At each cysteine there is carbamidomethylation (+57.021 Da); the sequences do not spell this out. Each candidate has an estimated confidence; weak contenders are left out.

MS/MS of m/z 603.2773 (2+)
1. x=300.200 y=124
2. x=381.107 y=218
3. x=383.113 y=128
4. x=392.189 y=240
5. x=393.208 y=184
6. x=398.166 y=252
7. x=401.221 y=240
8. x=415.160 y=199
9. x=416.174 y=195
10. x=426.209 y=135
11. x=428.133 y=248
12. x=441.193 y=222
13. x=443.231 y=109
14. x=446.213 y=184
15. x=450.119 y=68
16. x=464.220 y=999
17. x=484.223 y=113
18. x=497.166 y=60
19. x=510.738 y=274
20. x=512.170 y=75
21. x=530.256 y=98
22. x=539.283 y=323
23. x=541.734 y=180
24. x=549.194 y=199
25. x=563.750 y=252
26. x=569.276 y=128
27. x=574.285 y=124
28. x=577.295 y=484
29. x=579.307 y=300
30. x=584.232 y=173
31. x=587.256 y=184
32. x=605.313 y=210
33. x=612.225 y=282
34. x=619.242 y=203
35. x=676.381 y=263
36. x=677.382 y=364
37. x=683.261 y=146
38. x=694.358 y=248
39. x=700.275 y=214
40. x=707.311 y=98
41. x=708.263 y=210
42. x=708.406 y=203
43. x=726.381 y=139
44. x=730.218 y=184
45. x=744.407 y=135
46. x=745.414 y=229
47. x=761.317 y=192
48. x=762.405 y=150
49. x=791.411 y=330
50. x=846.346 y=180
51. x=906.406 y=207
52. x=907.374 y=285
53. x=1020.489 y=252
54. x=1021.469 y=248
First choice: ANNDDVLDMAK
Posterior probability: 99%
Molecular formula: C48H80N14O20S; Backbone bonds with an ion: 6 of 10; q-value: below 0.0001; Protein match: beta-glucosidase (SAMN05444388_11717, A0A1M5VEF9); Precursor neutral mass: 1204.540 Da
Labelled peaks: 464.220 = y4, 577.295 = y5 +L, 676.381 = y6 +V, 791.411 = y7 +D, 906.406 = y8 +D, 1020.489 = y9 +N, 510.738 = y9^2, 415.160 = b4, 446.213 = y4-H2O, 512.170 = b5-H2O, 612.225 = b6-NH3

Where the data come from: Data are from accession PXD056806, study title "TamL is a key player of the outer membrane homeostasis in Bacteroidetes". The sample comes from Flavobacterium johnsoniae. The protease used was trypsin. The mass spectrometer was timsTOF Pro.